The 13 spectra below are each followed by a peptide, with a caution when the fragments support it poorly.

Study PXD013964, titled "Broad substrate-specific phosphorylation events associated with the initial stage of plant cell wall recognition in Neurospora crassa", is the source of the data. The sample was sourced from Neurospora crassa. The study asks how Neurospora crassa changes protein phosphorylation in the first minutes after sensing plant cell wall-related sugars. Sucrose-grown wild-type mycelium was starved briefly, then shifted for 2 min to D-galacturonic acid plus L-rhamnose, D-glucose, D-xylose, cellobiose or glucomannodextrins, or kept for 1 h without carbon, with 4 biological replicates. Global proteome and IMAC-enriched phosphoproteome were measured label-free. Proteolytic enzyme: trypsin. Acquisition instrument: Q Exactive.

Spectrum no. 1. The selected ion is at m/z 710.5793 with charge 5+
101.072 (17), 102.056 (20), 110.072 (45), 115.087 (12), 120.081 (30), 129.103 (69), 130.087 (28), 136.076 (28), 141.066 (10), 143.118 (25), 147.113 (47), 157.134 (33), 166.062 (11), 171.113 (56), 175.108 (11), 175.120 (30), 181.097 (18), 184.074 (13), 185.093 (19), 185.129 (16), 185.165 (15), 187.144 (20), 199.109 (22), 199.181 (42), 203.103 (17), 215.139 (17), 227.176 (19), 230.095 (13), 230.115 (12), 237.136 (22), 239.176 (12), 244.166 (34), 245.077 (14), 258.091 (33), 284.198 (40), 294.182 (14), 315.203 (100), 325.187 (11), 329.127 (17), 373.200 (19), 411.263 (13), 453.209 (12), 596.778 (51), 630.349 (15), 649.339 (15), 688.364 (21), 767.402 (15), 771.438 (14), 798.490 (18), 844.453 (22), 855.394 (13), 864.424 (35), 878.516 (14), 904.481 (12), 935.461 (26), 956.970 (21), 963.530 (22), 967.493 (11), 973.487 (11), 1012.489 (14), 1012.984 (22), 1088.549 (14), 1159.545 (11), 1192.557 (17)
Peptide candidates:
1. VAIITQGTEPTIVAIQGEDEVKEYPVHSIDPAK picked at isotope +1 - very likely
Chemical formula: C158H255N39O53
Theoretical neutral mass: 3546.8457 Da
Source protein: adenosine kinase (NCU00414, Q7RYP8)
Species: Neurospora crassa
Order not shown by the fragments: V1-A2, I4-Q16, G17-Y24, P25-V26, S28-D30, P31-A32
Peak assignments:
y3: 315.203
y1-H2O: 129.103
b2: 171.113
y1: 147.113
H immonium: 110.072
b3: 284.198
Y immonium: 136.076
y1-NH3: 130.087
a2: 143.118
y9: 963.530
y18-NH3²⁺ iso1: 1012.984
y17²⁺: 956.970
E immonium: 102.056
Q immonium: 101.072
y7: 767.402
y6: 630.349
y18-NH3²⁺: 1012.489
int PTIV: 411.263
int HSID: 453.209

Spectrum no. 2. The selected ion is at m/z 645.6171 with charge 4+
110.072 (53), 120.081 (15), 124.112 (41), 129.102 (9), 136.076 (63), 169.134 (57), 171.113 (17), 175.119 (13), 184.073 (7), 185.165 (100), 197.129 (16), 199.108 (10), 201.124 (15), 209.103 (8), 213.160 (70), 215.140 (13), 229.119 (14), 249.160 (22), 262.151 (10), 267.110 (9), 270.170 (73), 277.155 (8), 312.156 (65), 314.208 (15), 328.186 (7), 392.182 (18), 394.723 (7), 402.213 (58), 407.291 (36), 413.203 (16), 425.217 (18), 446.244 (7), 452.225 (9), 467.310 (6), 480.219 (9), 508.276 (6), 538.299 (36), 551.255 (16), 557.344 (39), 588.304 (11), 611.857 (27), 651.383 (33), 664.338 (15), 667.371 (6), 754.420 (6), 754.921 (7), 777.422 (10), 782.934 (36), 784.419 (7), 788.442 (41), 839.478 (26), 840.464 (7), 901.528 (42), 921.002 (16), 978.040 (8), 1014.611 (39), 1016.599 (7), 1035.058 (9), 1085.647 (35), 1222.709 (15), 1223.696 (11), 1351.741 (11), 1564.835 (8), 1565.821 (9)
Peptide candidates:
1. VLTPVDLYIGGVEHAILHLLYSR picked at isotope +1 - near certain
Chemical formula: C121H192N30O32
Theoretical neutral mass: 2577.4319 Da
Source protein: Leucine--tRNA ligase, mitochondrial (leu-5, P15181)
Species: Neurospora crassa
Order not shown by the fragments: V1-L2, P4-V5, D6-L7, Y8-G10, G11-V12
Peak assignments:
a2: 185.165
b2: 213.160
int PVD: 312.156
Y immonium: 136.076
int PV-CO: 169.134
H immonium: 110.072
y7: 901.528
y6: 788.442
y8: 1014.611
y4: 538.299
y9: 1085.647
y5: 651.383
y10²⁺: 611.857
int LY-CO: 249.160
int DLY: 392.182
y3: 425.217
int IG: 171.113
y16²⁺: 921.002
int PV: 197.129
int TPVD: 413.203
y10: 1222.709
int DL-CO: 201.124
b3: 314.208
int DL: 229.119
int LT: 215.140
y1: 175.119
y11: 1351.741
int PVDLY: 588.304
int TP: 199.108
y2: 262.151
int EH: 267.110
y18²⁺: 1035.058
int HA: 209.103
int LY: 277.155
b15: 1564.835
y6²⁺: 394.723
int VDL: 328.186
y13²⁺ iso1: 754.921
y11-H2O²⁺: 667.371
y13²⁺: 754.420

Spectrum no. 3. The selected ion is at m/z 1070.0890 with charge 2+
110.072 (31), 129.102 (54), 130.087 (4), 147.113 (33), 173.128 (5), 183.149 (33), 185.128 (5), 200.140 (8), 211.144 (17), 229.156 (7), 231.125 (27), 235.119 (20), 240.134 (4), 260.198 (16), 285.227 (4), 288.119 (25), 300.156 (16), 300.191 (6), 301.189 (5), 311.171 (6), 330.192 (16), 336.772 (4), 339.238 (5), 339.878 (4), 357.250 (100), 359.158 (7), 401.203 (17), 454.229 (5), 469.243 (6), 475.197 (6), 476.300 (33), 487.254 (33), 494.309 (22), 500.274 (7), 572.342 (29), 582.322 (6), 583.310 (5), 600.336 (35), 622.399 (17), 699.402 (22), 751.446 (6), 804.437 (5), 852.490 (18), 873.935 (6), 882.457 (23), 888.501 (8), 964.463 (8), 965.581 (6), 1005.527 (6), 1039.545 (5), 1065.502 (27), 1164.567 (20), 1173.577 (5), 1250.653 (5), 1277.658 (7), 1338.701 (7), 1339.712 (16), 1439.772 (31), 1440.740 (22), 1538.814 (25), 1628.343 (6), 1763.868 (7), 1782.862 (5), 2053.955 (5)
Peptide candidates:
1. KATGEIVTC[Carbamidomethyl]NVITEKHPLK picked at isotope +1 - near certain
Chemical formula: C93H160N26O29S
Theoretical neutral mass: 2137.1565 Da
Source protein: 60S ribosomal protein L20 (NCU08389, V5IQT8)
Species: Neurospora crassa
Order not shown by the fragments: G4-E5, C9-V11
Peak assignments:
y3: 357.250
y1-H2O: 129.102
b6: 600.336
b5: 487.254
int PL-CO: 183.149
y1: 147.113
y4-H2O: 476.300
y12: 1439.772
H immonium: 110.072
a6: 572.342
y13: 1538.814
int TGE: 288.119
b16-H2O²⁺: 882.457
b7: 699.402
y4: 494.309
int HP: 235.119
y7: 852.490
y5: 622.399
int TGEI: 401.203
int PL: 211.144
y2: 260.198
int GEI: 300.156
y11 iso1: 1339.712
b2: 200.140
int ATGE: 359.158
y11: 1338.701
y6: 751.446
b5-H2O: 469.243
b6-H2O: 582.322
y18²⁺: 1005.527
int VTC[Carbamidomethyl]N: 475.197
y8: 965.581
b6-NH3: 583.310
y3-H2O: 339.238
b3: 301.189
b11: 1173.577
y1-NH3: 130.087

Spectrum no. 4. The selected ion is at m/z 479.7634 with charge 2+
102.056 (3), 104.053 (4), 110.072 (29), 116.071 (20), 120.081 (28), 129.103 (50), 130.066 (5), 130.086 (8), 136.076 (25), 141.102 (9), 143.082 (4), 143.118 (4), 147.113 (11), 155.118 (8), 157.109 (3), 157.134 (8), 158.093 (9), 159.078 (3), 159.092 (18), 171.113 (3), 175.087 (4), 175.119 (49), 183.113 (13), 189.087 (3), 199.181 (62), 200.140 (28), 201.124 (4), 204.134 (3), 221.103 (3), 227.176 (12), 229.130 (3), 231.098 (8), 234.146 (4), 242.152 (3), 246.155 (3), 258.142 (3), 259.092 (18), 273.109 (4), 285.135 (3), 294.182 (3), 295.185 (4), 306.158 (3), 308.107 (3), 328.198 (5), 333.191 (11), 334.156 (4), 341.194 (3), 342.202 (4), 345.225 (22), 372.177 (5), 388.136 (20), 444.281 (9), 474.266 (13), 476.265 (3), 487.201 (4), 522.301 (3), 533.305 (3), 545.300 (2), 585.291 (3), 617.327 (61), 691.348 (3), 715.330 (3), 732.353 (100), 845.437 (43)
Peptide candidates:
1. ILDE[Methyl]EVAR - very likely
Chemical formula: C41H71N11O15
Theoretical neutral mass: 957.5131 Da
Source protein: Adenosylhomocysteinase (cys-18, V5INR2)
Species: Neurospora crassa
Order not shown by the fragments: none
Peak assignments:
y6: 732.353
a2: 199.181
y5: 617.327
y1: 175.119
y7: 845.437
y3: 345.225
int DE[Methyl]E: 388.136
int DE[Methyl]: 259.092
y4: 474.266
b2: 227.176
y1-NH3: 158.093
int DE[Methyl]-CO: 231.098
y3-NH3: 328.198
int LDE[Methyl]: 372.177
int VA-CO: 143.118
int DE[Methyl]EV: 487.201
int E[Methyl]E: 273.109
b3: 342.202
y6-NH3: 715.330
y1-H2O: 157.109
y2: 246.155
y2-NH3: 229.130
int VA: 171.113
E immonium: 102.056

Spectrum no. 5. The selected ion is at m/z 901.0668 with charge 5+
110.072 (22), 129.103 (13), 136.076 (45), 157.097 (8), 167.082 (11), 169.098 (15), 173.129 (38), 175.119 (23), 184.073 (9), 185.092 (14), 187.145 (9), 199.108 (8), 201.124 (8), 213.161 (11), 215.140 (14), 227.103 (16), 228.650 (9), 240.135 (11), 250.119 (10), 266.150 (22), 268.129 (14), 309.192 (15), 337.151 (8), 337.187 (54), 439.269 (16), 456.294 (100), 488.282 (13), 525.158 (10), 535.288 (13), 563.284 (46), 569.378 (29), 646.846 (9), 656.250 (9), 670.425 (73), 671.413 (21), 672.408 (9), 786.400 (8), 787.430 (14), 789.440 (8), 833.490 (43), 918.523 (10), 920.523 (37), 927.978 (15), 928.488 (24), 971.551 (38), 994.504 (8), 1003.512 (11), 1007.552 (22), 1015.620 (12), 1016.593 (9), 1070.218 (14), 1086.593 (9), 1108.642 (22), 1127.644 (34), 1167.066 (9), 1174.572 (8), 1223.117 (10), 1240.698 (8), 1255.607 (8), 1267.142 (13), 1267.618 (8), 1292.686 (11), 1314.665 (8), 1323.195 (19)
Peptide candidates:
1. SLPYHTQWLEYPDIRPTLSPHLPPAAPEPSTSSYTIPAIR picked at isotope +2 - very likely
Chemical formula: C208H312N52O60
Theoretical neutral mass: 4498.2961 Da
Source protein: Uncharacterized protein (NCU02888, Q7SHL6)
Species: Neurospora crassa
Order not shown by the fragments: S1-L2, P3-E10, Y11-L22, P23-A26, P27-E28, P29-T31, P37-I39
Peak assignments:
y4: 456.294
y6: 670.425
int PPAA: 337.187
int PPAAPE: 563.284
Y immonium: 136.076
y7: 833.490
a2: 173.129
y8: 920.523
y5: 569.378
y18²⁺ iso1: 928.488
y1: 175.119
int PPA: 266.150
H immonium: 110.072
y9: 1007.552
b22²⁺: 1323.195
y4-NH3: 439.269
int PE: 227.103
y18²⁺: 927.978
int PA: 169.098
int SP: 185.092
int TL: 215.140
int PAA: 240.135
int SP-H2O: 167.082
y12: 1292.686
y12²⁺: 646.846
y4²⁺: 228.650
int TL-CO: 187.145
b2: 201.124
int SP-CO: 157.097
int PT: 199.108
b26³⁺: 994.504
b10: 1255.607
b22-NH3²⁺: 1314.665
y15-H2O²⁺: 786.400

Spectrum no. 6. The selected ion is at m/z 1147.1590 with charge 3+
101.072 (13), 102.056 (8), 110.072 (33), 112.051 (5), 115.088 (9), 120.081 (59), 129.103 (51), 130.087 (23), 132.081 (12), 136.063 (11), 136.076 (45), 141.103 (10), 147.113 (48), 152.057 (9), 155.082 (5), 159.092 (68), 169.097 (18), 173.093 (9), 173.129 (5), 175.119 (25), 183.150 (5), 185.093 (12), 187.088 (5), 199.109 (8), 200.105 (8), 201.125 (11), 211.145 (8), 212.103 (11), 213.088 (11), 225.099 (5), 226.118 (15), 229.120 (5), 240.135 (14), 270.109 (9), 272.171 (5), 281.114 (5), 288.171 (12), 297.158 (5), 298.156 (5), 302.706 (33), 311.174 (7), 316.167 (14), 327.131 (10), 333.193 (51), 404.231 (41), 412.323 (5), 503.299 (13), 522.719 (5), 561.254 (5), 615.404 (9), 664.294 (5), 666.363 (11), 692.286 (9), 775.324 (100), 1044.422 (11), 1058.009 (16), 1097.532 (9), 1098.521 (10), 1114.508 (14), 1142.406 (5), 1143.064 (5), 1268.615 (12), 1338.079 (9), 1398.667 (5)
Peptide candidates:
1. DRTGMMT[Phospho]PGDFASLQESHEGLSTEDYVAWK picked at isotope +1 - very likely
Chemical formula: C144H217N38O54PS2
Theoretical neutral mass: 3437.4581 Da
Source protein: Glycogen [starch] synthase (gsy-1, O93869)
Species: Neurospora crassa
Order not shown by the fragments: D1-M6, T7-D10, F11-E19, G20-L21, S22-D25
Peak assignments:
b7-H3PO4: 775.324
W immonium: 159.092
F immonium: 120.081
y2: 333.193
y1-H2O: 129.103
y1: 147.113
Y immonium: 136.076
y3: 404.231
H immonium: 110.072
y1-NH3: 130.087
y2-NH3: 316.167
Q immonium: 101.072
y4: 503.299
y11: 1268.615
y5: 666.363
int SL: 201.125
b10-H3PO4: 1044.422
y9: 1098.521
int PGD: 270.109
b6: 692.286
b25-H3PO4²⁺: 1338.079
E immonium: 102.056
int SH: 225.099
b10: 1142.406
int PG: 155.082
int SL-CO: 173.129
a6: 664.294
b10-H3PO4²⁺: 522.719

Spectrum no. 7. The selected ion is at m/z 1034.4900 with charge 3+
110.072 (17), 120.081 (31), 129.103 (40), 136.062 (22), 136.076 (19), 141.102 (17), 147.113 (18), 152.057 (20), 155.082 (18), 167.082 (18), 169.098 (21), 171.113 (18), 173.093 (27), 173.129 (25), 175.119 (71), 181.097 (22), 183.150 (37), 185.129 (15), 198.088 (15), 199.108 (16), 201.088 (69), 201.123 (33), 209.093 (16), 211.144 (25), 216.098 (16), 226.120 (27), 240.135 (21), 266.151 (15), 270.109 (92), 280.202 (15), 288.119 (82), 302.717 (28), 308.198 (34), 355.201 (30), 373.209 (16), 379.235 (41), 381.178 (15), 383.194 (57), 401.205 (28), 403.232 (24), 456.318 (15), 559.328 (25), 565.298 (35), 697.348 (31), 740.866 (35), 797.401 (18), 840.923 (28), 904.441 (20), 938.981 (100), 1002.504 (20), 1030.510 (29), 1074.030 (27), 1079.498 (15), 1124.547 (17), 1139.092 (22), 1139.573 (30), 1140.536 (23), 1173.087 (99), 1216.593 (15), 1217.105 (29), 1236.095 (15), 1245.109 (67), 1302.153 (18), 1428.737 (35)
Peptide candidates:
1. AESLLGSPTSGGS[Phospho]PVSLSPRPSSSVSGSYGGR picked at isotope +1 - near certain
Chemical formula: C126H207N38O51P
Theoretical neutral mass: 3099.4510 Da
Source protein: prephenate dehydratase (NCU00409, U9W8M3)
Species: Neurospora crassa
Order not shown by the fragments: A1-E2, L5-S10, G11-S13, P14-V15, P19-R20, P21-G31
Peak assignments:
y19²⁺: 938.981
y25-H3PO4²⁺: 1173.087
b3-H2O: 270.109
b3: 288.119
y1: 175.119
b2: 201.088
y27-H3PO4²⁺: 1245.109
b4-H2O: 383.194
y15²⁺: 740.866
int SL: 201.123
y14²⁺: 697.348
int LGSP: 355.201
y26-H3PO4²⁺ iso1: 1217.105
y22-H3PO4²⁺: 1030.510
b4: 401.205
y17²⁺: 840.923
a2: 173.093
y23-H3PO4²⁺: 1074.030
int SL-CO: 173.129
y12: 1140.536
int PT-H2O: 181.097
Y immonium: 136.076
int LG: 171.113
y16²⁺: 797.401
y24-H3PO4²⁺: 1124.547
a4: 373.209
int PT: 199.108
y22²⁺: 1079.498
y26-H3PO4²⁺: 1216.593

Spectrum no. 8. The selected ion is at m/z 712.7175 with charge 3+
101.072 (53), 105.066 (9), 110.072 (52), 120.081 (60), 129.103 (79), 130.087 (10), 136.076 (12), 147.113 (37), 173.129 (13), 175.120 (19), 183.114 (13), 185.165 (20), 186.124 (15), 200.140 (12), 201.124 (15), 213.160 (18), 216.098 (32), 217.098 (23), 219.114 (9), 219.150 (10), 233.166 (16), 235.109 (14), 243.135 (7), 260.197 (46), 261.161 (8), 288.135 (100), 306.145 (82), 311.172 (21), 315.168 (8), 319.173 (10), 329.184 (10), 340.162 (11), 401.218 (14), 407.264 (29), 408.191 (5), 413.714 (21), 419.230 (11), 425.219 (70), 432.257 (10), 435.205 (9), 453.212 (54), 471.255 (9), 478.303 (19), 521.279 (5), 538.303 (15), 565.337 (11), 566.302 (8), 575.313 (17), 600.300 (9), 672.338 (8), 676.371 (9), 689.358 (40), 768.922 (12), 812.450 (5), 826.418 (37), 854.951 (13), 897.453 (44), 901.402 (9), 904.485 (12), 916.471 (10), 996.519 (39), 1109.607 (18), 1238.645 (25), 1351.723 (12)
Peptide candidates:
1. ISQVGDGKIEIVAHNE[Methyl]LSGR - very likely
Chemical formula: C91H154N28O31
Theoretical neutral mass: 2135.1335 Da
Source protein: 60S ribosomal protein L22 (NCU06661, Q1K6Z3)
Species: Neurospora crassa
Order not shown by the fragments: I1-S2, G5-D6, G7-K8, S18-G19
Peak assignments:
Q immonium: 101.072
H immonium: 110.072
y8: 897.453
y6: 689.358
y9: 996.519
y7: 826.418
y11: 1238.645
b3-H2O: 311.172
y7²⁺: 413.714
y1: 175.120
y10: 1109.607
y5: 575.313
b2: 201.124
a2: 173.129
y16²⁺: 854.951
b2-H2O: 183.114
y14²⁺: 768.922
y12: 1351.723
y17²⁺: 904.485
y3: 319.173
y4: 432.257
b3: 329.184
y12²⁺: 676.371
b6: 600.300
int SQV: 315.168
y6-NH3: 672.338

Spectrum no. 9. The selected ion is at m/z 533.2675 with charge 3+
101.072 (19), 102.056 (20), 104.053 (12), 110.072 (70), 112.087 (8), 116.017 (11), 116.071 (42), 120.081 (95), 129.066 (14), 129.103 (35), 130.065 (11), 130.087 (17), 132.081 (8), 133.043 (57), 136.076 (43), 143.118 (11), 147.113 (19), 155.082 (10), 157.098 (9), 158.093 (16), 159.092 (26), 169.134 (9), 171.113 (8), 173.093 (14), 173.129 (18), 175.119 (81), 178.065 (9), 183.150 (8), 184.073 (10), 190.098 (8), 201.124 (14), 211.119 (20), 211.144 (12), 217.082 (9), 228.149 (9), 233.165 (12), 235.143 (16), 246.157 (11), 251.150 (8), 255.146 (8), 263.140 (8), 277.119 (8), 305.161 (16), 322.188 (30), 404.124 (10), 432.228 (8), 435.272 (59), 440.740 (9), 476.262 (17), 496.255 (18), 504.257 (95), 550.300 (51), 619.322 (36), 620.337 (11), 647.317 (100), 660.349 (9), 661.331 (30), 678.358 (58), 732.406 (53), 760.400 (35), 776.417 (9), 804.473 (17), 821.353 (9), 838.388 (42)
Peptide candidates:
1. ARFEE[Methyl]LC[Carbamidomethyl]QDLFR - very likely
Chemical formula: C70H108N20O21S
Theoretical neutral mass: 1596.7719 Da
Source protein: Heat shock 70 kDa protein (hsps-1, Q01233)
Species: Neurospora crassa
Order not shown by the fragments: A1-R2, F3-E4
Peak assignments:
b5: 647.317
b4: 504.257
F immonium: 120.081
y1: 175.119
y3: 435.272
y5: 678.358
C(cam) immonium: 133.043
a6: 732.406
y4: 550.300
y6: 838.388
a5: 619.322
b6: 760.400
y2: 322.188
y5-NH3: 661.331
b2-NH3: 211.119
E immonium: 102.056
Q immonium: 101.072
a4: 476.262
y2-NH3: 305.161
y1-NH3: 158.093
int C[Carbamidomethyl]QD: 404.124
b2: 228.149
y5-H2O: 660.349
R-NH3 immonium: 112.087
int FE: 277.119

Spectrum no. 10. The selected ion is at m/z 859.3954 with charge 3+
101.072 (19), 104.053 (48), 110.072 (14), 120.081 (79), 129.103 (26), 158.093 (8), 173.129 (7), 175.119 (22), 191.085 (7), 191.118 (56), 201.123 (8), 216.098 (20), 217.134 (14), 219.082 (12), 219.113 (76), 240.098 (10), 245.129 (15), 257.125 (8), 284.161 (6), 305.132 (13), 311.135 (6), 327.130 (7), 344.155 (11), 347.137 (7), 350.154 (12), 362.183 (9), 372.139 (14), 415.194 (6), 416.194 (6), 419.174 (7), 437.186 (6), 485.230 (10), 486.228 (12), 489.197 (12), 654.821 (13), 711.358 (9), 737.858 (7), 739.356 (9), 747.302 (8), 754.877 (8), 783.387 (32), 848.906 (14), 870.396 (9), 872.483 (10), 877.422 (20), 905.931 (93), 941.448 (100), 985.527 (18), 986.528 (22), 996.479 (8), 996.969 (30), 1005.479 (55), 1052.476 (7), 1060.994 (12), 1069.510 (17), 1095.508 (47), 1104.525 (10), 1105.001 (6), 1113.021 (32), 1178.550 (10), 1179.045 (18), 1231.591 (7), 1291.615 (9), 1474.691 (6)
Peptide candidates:
1. FAMSQQAGGMGSLGRPGAMGTMAFGR picked at isotope +2 - near certain
Chemical formula: C107H172N34O32S4
Theoretical neutral mass: 2573.1760 Da
Source protein: MIF4G domain-containing protein (NCU07868, U9WGE0)
Species: Neurospora crassa
Order not shown by the fragments: F1-A2, Q6-A7, G14-R15, P16-A18, G20-G25
Peak assignments:
y19²⁺: 905.931
F immonium: 120.081
b2: 219.113
a2: 191.118
y21²⁺: 1005.479
M immonium: 104.053
y11: 1095.508
y16²⁺: 783.387
y23²⁺: 1113.021
y21-NH3²⁺: 996.969
y1: 175.119
y18²⁺: 877.422
int SQ: 216.098
Q immonium: 101.072
y24²⁺ iso1: 1179.045
y22²⁺: 1069.510
y17²⁺: 848.906
y13²⁺: 654.821
b3: 350.154
y22-NH3²⁺: 1060.994
int MS: 219.082
int SQQ: 344.155
y24²⁺: 1178.550
y13-NH3: 1291.615
y7: 739.356
y3-NH3: 362.183
y14²⁺: 711.358
y8: 870.396
int SL: 201.123
y21-H2O²⁺: 996.479
y15²⁺: 754.877
int QQ: 257.125
y1-NH3: 158.093
int MSQ: 347.137
b4-H2O: 419.174
int MS-CO: 191.085
int SL-CO: 173.129
b4: 437.186
int SQQA: 415.194

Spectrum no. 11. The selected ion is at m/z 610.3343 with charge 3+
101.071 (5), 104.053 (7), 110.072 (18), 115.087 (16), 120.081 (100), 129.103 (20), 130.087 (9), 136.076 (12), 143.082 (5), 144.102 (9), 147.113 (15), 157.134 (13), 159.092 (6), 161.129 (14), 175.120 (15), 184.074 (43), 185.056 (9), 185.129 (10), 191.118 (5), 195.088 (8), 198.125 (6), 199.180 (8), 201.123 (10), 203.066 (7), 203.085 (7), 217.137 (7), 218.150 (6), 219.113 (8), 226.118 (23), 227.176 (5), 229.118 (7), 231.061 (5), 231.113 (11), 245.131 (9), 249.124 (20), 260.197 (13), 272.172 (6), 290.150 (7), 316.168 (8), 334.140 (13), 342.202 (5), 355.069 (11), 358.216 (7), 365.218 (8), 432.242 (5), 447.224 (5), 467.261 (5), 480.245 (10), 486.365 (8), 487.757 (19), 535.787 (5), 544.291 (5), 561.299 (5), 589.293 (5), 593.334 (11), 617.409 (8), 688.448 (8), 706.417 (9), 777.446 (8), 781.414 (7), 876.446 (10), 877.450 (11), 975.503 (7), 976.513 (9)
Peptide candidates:
1. AAFADIISNFALLDFAK picked at isotope +2 - very likely
Chemical formula: C87H131N19O24
Theoretical neutral mass: 1825.9614 Da
Source protein: Glutamine synthetase (NCU04264, Q1K7I3)
Species: Neurospora crassa
Order not shown by the fragments: A4-I6, I7-F10
Peak assignments:
F immonium: 120.081
y1-H2O: 129.103
a2: 115.087
y1: 147.113
int FAD: 334.140
y5: 593.334
y2-NH3: 201.123
y4: 480.245
y6: 706.417
y1-NH3: 130.087
y3: 365.218
y7: 777.446
b3: 290.150
y2: 218.150
a6: 561.299
b2: 143.082
int FADI: 447.224
b6: 589.293
int DII: 342.202

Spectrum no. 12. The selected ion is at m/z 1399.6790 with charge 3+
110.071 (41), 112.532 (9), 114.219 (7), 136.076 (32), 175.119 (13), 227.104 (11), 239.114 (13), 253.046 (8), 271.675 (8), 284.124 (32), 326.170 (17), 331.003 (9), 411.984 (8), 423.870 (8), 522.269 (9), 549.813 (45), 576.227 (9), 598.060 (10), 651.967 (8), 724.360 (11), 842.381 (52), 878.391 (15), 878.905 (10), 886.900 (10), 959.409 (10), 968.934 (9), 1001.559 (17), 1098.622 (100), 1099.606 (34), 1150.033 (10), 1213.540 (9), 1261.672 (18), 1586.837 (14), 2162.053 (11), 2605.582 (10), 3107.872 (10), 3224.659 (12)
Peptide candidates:
1. HTADDYFHILTGTQTAYVPGEYEPEVYPPGSVHHLVR picked at isotope +1 - likely
2. HTADDYFHILTGTQ[Deamidated]TAYVPGEYEPEVYPPGSVHHLVR - long shot
Deamidation and a 13C precursor both add about 1 Da.
Source protein: C-8 sterol isomerase (erg-1, Q92254)
Species: Neurospora crassa
Peak assignments (top candidate):
y10: 1098.622
b15-H2O²⁺: 842.381
y10²⁺: 549.813
H immonium: 110.071
int PGE: 284.124
Y immonium: 136.076
y11: 1261.672
int PEV: 326.170
y9: 1001.559
b16-NH3²⁺: 878.391
y14: 1586.837
b2: 239.114
y1: 175.119
y19: 2162.053
b16²⁺: 886.900
int PGEYE: 576.227
b10: 1213.540

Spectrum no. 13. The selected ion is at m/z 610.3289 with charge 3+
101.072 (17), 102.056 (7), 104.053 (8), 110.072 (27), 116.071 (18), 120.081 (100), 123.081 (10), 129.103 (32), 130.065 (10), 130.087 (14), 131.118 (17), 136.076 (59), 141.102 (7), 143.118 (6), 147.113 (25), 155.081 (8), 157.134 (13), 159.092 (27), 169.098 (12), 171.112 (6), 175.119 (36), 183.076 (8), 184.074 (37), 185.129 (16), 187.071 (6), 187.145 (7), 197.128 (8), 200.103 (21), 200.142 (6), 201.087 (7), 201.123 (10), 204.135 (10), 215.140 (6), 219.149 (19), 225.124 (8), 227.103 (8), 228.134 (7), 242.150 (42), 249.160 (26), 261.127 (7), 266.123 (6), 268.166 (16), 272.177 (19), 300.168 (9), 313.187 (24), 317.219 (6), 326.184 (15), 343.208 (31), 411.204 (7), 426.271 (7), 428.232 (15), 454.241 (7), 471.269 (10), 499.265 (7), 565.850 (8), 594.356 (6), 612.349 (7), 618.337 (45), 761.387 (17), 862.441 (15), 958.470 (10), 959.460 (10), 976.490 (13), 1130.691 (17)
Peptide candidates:
1. IQWLAQLNTE[Methyl]FQPAR - very likely
Chemical formula: C84H129N23O23
Theoretical neutral mass: 1827.9632 Da
Source protein: Pyruvate kinase (ace-8, Q7RVA8)
Species: Neurospora crassa
Order not shown by the fragments: I1-Q2, L4-A5, Q6-L7, P13-A14
Peak assignments:
F immonium: 120.081
y5: 618.337
b2: 242.150
y1: 175.119
y3: 343.208
W immonium: 159.092
int LAQ: 313.187
Q immonium: 101.072
y6: 761.387
y3-NH3: 326.184
y7: 862.441
b3: 428.232
y8: 976.490
y4: 471.269
y8-H2O: 958.470
y8-NH3: 959.460
b2-NH3: 225.124
b5: 612.349
int LAQL: 426.271
y4-NH3: 454.241
b3-NH3: 411.204
int QWLA: 499.265